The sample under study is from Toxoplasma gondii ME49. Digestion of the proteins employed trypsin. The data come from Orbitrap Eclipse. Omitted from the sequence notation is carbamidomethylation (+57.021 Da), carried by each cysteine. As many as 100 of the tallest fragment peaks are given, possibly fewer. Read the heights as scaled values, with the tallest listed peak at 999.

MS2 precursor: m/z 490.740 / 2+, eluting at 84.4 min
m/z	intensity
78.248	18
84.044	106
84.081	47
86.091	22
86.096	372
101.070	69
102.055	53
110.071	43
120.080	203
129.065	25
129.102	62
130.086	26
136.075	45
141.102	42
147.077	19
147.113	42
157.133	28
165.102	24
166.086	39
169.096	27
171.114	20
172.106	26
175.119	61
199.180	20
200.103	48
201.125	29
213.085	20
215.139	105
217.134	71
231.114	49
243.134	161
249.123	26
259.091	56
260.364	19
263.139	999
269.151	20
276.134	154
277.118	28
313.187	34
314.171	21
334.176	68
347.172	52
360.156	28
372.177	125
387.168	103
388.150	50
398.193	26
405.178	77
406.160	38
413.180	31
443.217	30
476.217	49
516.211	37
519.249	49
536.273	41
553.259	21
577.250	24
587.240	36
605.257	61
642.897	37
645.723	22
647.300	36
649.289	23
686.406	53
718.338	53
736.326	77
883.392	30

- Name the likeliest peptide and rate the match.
  IEEFQAPF
Assignment confidence: almost certain, 99%

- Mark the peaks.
  263.139: y2 | 86.096: immonium L/I | 120.080: immonium F | 243.134: b2 | 276.134: internal-FQ | 372.177: b3 | 84.044: immonium E-18 | 215.139: a2 | 387.168: internal-EFQ-18 | 405.178: internal-EFQ | 101.070: immonium Q | 334.176: y3 | 259.091: internal-EE | 718.338: b6 | 102.055: immonium E | 347.172: internal-FQA | 388.150: internal-EEF-18 | 476.217: internal-EFQA | 519.249: b4 | 200.103: internal-QA | 141.102: internal-AP-28 | 166.086: y1 | 406.160: internal-EEF | 647.300: b5 | 277.118: internal-EF | 169.096: internal-AP | 172.106: internal-QA-28 | 249.123: internal-EF-28

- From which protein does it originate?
  Transketolase (TGME49_318310, S8F9G6), residues 692 to 699.

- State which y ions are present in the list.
  y1, y2 and y3.